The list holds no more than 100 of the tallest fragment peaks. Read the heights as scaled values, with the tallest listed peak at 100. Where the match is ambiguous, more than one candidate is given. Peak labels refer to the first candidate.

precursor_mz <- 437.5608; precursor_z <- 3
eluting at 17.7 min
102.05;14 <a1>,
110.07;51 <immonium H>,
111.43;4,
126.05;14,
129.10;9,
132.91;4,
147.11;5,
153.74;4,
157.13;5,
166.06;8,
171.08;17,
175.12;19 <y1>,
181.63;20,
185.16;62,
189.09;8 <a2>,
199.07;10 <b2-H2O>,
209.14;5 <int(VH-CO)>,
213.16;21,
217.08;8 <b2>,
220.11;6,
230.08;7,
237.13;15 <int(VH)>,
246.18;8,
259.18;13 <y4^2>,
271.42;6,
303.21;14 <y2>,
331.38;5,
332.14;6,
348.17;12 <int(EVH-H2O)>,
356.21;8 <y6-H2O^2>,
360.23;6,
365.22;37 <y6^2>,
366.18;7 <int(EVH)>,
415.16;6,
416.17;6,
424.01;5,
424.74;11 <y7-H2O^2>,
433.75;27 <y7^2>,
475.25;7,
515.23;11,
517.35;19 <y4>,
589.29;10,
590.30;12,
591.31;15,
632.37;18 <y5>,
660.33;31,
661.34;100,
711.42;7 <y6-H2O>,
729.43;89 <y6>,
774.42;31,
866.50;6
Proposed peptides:
- ESEVHPDTLKR	confident
Molecular formula: C55H91N17O20
Bonds covered: 7 of 10
Residues whose order the peaks leave open: E1-S2, E3-V4, T8-L9
Likely co-fragmented peptide: VLANDNVK/2 at m/z 436.74, with y1 147.11, b2 213.16, y2 246.18, y3 360.23, y4 475.25, y5 589.29, y6 660.33

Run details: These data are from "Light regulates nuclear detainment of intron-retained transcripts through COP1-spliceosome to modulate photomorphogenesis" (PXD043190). Organism: Arabidopsis thaliana. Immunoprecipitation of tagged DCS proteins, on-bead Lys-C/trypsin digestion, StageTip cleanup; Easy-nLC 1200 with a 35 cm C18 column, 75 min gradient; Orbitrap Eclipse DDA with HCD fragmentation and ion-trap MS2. Sample details: genotype: DCS1 overexpression (YFP tag); treatment: immunoprecipitation bait DCS1 (YFP tag). The enzyme used for digestion was trypsin. Fragmentation by HCD.